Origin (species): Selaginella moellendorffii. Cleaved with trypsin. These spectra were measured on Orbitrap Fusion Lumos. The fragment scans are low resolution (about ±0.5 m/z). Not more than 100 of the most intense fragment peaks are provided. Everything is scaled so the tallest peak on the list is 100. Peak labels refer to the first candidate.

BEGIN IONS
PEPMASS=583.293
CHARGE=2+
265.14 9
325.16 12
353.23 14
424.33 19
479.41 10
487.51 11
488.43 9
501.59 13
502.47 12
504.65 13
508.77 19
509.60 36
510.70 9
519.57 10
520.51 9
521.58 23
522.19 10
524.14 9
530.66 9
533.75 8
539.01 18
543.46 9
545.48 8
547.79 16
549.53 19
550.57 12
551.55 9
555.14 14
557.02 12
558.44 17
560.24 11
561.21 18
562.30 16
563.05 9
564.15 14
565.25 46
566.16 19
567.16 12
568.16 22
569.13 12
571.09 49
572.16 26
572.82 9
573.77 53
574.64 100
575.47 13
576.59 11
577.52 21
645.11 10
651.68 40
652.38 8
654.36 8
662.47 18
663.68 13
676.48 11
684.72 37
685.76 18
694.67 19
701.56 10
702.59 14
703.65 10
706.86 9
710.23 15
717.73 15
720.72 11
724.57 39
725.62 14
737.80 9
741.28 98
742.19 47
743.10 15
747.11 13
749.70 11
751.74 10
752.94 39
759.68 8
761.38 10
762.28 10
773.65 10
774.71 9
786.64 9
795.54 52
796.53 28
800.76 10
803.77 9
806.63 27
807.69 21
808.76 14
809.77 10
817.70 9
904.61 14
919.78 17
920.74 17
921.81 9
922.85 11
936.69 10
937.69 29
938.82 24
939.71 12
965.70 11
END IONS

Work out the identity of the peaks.
577.52 [y5], 724.57 [y6], 795.54 [y7], 965.70 [y9], 904.61 [b9-H2O], 574.64 [prec-H2O++], 725.62 [y6 M+1], 796.53 [y7 M+1]

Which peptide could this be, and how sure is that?
- EAGIAFMMAPK: high, 95%

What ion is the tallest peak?
Ion: prec-H2O++. m/z: 574.64. Corresponds to the whole peptide after loss of water.